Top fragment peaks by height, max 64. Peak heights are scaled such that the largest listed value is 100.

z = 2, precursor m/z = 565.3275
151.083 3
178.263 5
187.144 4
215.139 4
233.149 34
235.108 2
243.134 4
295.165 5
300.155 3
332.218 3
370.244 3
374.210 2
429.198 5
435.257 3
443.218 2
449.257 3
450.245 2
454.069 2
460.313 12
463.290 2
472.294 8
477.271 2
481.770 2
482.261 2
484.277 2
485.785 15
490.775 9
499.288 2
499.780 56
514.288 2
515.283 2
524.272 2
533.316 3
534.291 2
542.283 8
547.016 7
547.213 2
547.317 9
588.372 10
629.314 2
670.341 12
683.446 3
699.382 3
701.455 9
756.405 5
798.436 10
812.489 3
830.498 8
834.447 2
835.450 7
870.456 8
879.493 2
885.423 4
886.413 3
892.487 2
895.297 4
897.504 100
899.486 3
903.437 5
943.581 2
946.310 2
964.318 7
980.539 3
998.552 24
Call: GEIELQKVTI
Match probability: 0.99
Modified residues: none | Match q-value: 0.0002 | Source protein: Adhesion G-protein coupled receptor G7 (ADGRG7, Q96K78) | Species: Homo sapiens
Annotated peaks:
215.139,y2-H2O
233.149,y2
243.134,int(EI)
300.155,b3
332.218,y3
370.244,int(LQK)
429.198,b4
449.257,b8++
460.313,y4
463.290,y8-H2O++
472.294,y8++
484.277,int(IELQ)
490.775,b9-H2O++
499.288,int(ELQK)
499.780,b9++
514.288,a5
524.272,b5-H2O
542.283,b5
588.372,y5
670.341,b6
683.446,y6-H2O
701.455,y6
798.436,b7
812.489,y7-H2O
830.498,y7
879.493,b8-H2O
897.504,b8
943.581,y8
980.539,b9-H2O
998.552,b9
Looks chimeric with: IIM[Oxidation]PHNIYL, charge 2, m/z 565.31; its peaks: y2 295.165, b3 374.210, y6 756.405, b7 835.450, y7 903.437

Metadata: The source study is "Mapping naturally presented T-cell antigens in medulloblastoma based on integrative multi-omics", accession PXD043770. Sample species: Homo sapiens. Immunopeptidomics atlas of medulloblastoma: HLA class I and class II peptides were immunoprecipitated from tumors of patients and sequenced by LC-MS/MS to find tumor-associated antigens, compared against a benign immunopeptidome database and integrated with transcriptomic and epigenetic data. Each tumor gives HLA class I and, for some, class II eluates, often with repeated injections. Sample conditions: material: brain tumor tissue; clinical group: medulloblastoma; extract: HLA class I immunoprecipitation (W6/32). Sample preparation did not include digestion with a protease. For these measurements the instrument was Orbitrap Fusion Lumos and fragmentation was done by CID.